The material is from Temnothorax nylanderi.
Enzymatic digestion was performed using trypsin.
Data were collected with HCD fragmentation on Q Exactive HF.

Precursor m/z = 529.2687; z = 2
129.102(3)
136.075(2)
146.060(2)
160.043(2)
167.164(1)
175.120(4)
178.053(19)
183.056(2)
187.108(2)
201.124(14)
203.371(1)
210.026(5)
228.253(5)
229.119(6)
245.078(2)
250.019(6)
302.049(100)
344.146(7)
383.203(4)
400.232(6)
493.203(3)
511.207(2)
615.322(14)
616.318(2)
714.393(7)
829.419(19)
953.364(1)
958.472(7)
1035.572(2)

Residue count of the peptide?
9 residues long.

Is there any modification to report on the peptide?
No.

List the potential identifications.
VEDVSQPQR 99%

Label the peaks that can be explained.
y1 at 175.120, a2 at 201.124, b2 at 229.119, b3 at 344.146, y3-17 at 383.203, y3 at 400.232, y5 at 615.322, y6 at 714.393, y7 at 829.419, y8 at 958.472

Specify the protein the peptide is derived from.
Replicase polyprotein 1a (DBV15_04073, A0A4S2KG74, Temnothorax longispinosus), residues 408 to 416.

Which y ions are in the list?
y1, y3, y5, y6, y7 and y8.